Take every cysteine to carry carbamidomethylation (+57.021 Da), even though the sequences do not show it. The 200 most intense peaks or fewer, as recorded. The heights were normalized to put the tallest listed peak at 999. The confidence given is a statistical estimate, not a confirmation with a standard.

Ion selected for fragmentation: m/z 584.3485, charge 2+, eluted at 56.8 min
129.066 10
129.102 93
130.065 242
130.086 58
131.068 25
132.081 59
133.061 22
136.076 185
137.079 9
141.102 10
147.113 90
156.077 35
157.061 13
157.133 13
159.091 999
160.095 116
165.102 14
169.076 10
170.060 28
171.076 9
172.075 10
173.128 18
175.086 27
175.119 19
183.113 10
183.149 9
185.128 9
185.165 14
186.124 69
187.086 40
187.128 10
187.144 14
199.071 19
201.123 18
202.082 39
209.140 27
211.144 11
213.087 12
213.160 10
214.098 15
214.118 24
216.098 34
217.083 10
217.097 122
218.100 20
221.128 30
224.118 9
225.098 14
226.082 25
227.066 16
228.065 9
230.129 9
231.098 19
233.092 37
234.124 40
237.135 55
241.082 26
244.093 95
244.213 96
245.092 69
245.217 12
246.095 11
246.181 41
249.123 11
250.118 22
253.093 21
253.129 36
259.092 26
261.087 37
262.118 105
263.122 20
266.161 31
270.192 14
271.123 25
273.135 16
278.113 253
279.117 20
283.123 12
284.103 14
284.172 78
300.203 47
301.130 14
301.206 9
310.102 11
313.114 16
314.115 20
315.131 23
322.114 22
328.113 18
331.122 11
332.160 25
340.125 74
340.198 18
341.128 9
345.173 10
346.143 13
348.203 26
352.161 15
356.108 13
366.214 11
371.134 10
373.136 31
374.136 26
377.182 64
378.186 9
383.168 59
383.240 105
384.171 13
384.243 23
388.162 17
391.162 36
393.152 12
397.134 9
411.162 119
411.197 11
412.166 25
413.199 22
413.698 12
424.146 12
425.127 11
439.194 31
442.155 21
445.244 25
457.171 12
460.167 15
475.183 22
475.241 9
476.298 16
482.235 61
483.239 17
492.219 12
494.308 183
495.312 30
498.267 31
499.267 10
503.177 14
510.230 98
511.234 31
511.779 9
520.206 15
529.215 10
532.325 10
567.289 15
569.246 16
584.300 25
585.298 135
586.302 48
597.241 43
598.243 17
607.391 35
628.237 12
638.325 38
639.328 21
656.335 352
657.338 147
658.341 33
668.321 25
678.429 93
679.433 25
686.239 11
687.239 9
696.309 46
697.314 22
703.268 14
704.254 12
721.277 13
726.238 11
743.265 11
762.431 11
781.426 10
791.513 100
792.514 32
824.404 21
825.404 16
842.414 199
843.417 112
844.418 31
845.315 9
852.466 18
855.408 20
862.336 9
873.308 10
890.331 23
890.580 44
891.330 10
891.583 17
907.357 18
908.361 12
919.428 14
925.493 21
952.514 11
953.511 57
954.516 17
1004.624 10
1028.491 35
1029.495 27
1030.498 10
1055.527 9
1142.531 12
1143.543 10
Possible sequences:
1. YNVIAIPIHK (confidence 99%)
Modifications: none
Calculated monoisotopic mass: 1166.6812 Da
Precursor error: +1.1 ppm
Matched intensity: 20%
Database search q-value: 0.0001
Order not fixed by the main ion series: P7-I8
Peak annotations:
mz,ion
278.113,b2
136.076,immonium Y
494.308,y4
791.513,y7
129.102,y1-H2O
678.429,y6
147.113,y1
284.172,y2
377.182,b3
130.086,y1-NH3
890.580,y8
261.087,b2-NH3
607.391,y5
792.514,y7 isotope
266.161,y2-H2O
495.312,y4 isotope
348.203,int. PIH
679.433,y6 isotope
250.118,a2
279.117,b2 isotope
891.583,y8 isotope
476.298,y4-H2O
1004.624,y9
378.186,b3 isotope
137.079,immonium Y isotope
Looks chimeric with: FNEESNWWASDHVK, 3+, precursor 583.59. Ions: y2 246.181, b2 262.118, y3 383.240, b3 391.162, y4 498.267, b4 520.206, y5 585.298, y6 656.335, b6 721.277, y7 842.414, b7 907.357, y8 1028.491, y9 1142.531

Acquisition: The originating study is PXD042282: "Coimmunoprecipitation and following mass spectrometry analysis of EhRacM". Organism: Entamoeba histolytica HM-1:IMSS. Sample details: strain: HM-1:IMSS; material: trophozoites; genotype: empty vector (pEhEx-HA mock); treatment: DSP crosslinking; medium: BIS medium; extract: anti-HA co-immunoprecipitation eluate. The protease used was trypsin. The instrument in this experiment was Orbitrap Fusion Lumos.